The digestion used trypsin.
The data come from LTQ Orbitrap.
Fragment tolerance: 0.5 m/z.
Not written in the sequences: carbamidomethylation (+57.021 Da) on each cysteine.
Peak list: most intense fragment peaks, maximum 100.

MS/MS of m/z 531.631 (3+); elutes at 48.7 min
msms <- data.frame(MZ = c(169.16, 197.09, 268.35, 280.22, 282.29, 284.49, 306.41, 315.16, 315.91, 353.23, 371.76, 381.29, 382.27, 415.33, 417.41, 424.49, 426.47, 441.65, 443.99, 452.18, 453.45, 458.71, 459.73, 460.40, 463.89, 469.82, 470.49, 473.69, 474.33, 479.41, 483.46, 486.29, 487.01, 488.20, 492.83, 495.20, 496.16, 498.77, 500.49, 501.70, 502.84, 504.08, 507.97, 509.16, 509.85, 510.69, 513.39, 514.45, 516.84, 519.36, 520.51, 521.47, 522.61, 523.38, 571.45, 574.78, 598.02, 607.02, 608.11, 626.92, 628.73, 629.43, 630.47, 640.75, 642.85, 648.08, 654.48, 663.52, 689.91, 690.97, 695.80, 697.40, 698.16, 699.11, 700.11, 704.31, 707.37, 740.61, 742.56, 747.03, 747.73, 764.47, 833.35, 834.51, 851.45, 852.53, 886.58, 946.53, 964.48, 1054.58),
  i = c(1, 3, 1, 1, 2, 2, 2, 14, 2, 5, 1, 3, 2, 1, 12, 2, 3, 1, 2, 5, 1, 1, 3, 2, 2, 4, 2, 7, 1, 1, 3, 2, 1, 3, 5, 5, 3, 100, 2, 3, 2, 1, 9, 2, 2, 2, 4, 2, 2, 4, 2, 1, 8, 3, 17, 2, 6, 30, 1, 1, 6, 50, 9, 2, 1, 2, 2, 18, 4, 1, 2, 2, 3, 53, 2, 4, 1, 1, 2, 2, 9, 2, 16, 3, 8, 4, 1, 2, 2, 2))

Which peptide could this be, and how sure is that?
1. VPALASPAGSLPDHVR[Label:13C(6)] (99%)

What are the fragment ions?
y15^3 (498.77), y14^2 (699.11), y5 (629.43), y12^2 (607.02), y13^2 (663.52), y11^2 (571.45), b10-H2O (833.35), y5^2 (315.16), y3 or b10-H2O^2 (417.41), y5 iso1 (630.47), y15^2 (747.73), b10 (851.45), b5 (452.18), b10 iso1 (852.53), b4 (381.29), b10-H2O iso1 (834.51), b2 (197.09), b10^2 (426.47), b11-H2O (946.53), b11 (964.48), b9 (764.47), y6 (742.56)